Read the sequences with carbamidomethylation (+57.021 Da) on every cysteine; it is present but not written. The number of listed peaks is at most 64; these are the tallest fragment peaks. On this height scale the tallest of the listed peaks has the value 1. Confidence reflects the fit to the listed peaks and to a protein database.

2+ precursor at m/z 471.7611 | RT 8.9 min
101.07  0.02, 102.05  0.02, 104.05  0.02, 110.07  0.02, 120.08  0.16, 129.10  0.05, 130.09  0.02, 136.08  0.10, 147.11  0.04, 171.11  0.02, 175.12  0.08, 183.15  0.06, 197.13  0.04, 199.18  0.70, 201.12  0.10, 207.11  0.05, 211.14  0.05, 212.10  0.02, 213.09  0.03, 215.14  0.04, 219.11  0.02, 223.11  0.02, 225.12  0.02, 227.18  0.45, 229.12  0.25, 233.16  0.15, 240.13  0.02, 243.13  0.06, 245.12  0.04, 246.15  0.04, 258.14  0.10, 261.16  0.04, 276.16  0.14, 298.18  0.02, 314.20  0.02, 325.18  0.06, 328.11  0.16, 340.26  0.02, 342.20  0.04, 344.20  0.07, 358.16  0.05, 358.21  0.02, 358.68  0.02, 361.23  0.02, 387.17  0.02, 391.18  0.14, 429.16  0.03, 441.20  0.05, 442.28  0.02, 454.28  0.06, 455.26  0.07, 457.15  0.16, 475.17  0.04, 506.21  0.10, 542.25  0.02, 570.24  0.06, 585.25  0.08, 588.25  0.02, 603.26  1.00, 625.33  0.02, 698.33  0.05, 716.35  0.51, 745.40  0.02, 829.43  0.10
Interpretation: LLLPDDEK
Confidence: high
Chemical formula: C42H71N9O15
Theoretical neutral mass: 941.5070 Da
Mass error: +0.7 ppm
Matched intensity: 67%
Bonds covered: 7 of 7
Marked peaks: {"y5": 603.26, "a2": 199.18, "y6": 716.35, "b2": 227.18, "int. PDDE": 457.15, "int. PDD": 328.11, "y3": 391.18, "y2": 276.16, "y2-H2O": 258.14, "y4": 506.21, "y7": 829.43, "y5-H2O": 585.25, "int. LP-CO": 183.15, "y6-H2O": 698.33, "int. LP": 211.14, "y1-H2O": 129.10, "int. LPDD": 441.20, "y1": 147.11, "int. PD": 213.09, "y6++": 358.68, "imm(E)": 102.05, "y1-NH3": 130.09, "b3": 340.26}

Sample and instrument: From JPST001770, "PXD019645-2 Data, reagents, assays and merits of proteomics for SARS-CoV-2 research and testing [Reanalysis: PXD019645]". The proteins had been digested by trypsin. Acquisition instrument: Orbitrap Fusion Lumos.